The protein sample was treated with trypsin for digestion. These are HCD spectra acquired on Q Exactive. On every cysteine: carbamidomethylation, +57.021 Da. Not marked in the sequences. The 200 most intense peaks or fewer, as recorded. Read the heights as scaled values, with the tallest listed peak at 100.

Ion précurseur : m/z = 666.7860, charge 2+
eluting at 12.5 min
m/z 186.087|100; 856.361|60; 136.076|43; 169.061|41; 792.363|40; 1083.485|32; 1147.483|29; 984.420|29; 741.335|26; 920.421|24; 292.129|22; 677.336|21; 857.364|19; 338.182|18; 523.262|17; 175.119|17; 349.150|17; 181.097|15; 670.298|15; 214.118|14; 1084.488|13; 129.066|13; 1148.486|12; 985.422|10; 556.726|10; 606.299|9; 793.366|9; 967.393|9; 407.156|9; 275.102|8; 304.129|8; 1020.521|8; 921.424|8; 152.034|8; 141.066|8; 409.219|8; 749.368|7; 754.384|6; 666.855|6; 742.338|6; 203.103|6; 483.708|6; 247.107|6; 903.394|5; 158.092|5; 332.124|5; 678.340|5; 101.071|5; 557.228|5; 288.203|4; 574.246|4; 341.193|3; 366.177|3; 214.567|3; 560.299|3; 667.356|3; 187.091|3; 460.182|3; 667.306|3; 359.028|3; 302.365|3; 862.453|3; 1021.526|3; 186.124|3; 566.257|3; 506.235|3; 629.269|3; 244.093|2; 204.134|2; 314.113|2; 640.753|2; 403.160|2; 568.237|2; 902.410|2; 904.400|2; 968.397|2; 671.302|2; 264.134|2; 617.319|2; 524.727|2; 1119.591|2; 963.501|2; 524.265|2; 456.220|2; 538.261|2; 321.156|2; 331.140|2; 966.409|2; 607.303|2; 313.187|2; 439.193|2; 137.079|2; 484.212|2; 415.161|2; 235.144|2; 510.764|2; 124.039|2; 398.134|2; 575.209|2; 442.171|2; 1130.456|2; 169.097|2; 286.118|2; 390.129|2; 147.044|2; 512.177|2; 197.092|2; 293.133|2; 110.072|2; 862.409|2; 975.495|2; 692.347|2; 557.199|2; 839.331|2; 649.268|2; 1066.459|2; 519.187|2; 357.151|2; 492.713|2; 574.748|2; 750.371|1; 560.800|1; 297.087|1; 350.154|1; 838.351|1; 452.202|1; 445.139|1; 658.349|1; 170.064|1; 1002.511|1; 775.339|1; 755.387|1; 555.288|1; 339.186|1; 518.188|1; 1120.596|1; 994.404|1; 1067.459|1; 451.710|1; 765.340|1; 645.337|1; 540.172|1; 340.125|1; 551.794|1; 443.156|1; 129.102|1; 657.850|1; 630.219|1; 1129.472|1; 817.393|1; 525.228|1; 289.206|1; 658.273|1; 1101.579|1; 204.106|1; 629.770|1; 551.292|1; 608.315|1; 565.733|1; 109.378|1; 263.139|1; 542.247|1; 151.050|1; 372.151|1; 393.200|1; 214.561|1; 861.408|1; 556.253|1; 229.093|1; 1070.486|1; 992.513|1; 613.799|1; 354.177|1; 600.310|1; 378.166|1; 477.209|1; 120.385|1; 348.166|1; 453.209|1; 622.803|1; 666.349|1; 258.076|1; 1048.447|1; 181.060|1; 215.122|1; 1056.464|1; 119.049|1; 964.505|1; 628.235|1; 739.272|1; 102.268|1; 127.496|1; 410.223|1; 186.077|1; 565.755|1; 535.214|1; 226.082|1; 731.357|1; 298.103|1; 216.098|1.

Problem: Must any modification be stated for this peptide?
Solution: The answer is yes: oxidation on M7.

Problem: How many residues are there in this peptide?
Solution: The peptide is 11 residues long.

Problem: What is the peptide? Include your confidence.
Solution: GQYQDAM[+15.9949]NAYR (99%)

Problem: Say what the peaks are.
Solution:
imm. Q	101.071
imm. Y	136.076
imm. Y M+1	137.079
a2	158.092
b2-NH3	169.061
b2-NH3 M+1	170.064
y1	175.119
b2	186.087
b2 M+1	187.091
int(QD-CO)	216.098
int(QD)	244.093
int(QY-CO)	264.134
int(QY)	292.129
int(QY) M+1	293.133
a3	321.156
b3-H2O	331.140
b3-NH3	332.124
y2	338.182
y2 M+1	339.186
b3	349.150
b3 M+1	350.154
int(YQD)	407.156
y3	409.219
y3 M+1	410.223
b4-NH3	460.182
b4	477.209
y8-H2O++	483.708
y8-H2O++ M+1	484.212
y8++	492.713
y4-NH3	506.235
y4	523.262
y4 M+1	524.265
int(QYQD)	535.214
y9-CH4SO++	542.247
y9-NH3++	565.733
y9++	574.246
y9++ M+1	574.748
b5-NH3	575.209
y5-CH4SO	606.299
y5-CH4SO M+1	607.303
y10-H2O++	629.269
y10-H2O++ M+1	629.770
prec-NH3++	658.273
y5	670.298
y5 M+1	671.302
y6-CH4SO	677.336
y6-CH4SO M+1	678.340
y6	741.335
y6 M+1	742.338
y7-CH4SO	792.363
y7-CH4SO M+1	793.366
y7-H2O	838.351
y7-NH3	839.331
y7	856.361
y7 M+1	857.364
y8-CH4SO	920.421
y8-CH4SO M+1	921.424
y8-H2O	966.409
y8-NH3	967.393
y8-NH3 M+1	968.397
y8	984.420
y8 M+1	985.422
y9-CH4SO	1083.485
y9-CH4SO M+1	1084.488
y9-H2O	1129.472
y9-NH3	1130.456
y9	1147.483
y9 M+1	1148.486

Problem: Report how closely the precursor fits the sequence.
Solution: Compared with the calculated m/z (666.7855), the error amounts to +0.7 ppm.

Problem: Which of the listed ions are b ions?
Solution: b2, b3 and b4.